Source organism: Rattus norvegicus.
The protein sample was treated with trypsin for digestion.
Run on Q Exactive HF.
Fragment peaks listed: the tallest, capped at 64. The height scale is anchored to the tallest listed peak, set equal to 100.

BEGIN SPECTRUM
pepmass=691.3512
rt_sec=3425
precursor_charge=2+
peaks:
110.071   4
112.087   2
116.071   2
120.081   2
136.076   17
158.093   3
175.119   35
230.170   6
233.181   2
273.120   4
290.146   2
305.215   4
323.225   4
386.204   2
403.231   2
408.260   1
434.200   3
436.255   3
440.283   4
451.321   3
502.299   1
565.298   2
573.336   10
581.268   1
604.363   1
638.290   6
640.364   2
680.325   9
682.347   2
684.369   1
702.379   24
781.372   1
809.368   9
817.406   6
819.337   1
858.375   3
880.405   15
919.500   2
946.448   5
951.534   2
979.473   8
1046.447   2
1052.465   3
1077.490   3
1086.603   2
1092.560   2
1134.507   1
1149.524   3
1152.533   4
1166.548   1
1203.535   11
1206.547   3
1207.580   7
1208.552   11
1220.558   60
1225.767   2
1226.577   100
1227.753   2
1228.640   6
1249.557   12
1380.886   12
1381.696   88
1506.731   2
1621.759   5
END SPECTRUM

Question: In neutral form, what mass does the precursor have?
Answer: It comes to 1380.688 Da, via (m/z − 1.00728) × 2.

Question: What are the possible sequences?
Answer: (+304.21)-MEDEAVLDR
ID confidence: very strong
Other candidates: none

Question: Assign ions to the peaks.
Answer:
- y1, 175.12
- y2, 290.15
- y3, 403.23
- y4, 502.30
- y5, 573.34
- y6, 702.38
- y7, 817.41
- y8, 946.45
- b1, 436.26
- b2, 565.30
- b3, 680.33
- b4, 809.37
- b5, 880.41
- b6, 979.47
- b7, 1092.56
- b8, 1207.58
- y1-NH3, 158.09
- y2-NH3, 273.12
- y3-NH3, 386.20
- y6-H2O, 684.37
- a1, 408.26
- a4, 781.37
- parent-H2O++, 682.35
- parent, 1381.70
- R-NH3 immonium, 112.09
- cleaved tag, 305.22

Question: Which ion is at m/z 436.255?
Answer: The peak at m/z 436.255 is the ion b1, which here means the first residue (M), charge 1+.

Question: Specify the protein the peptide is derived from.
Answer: Electrogenic sodium bicarbonate cotransporter 1 (Slc4a4, Q9JI66), residues 1 to 9 (other genes whose proteins hold it: 1).

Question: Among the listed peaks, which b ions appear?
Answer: b1, b2, b3, b4, b5, b6, b7 and b8.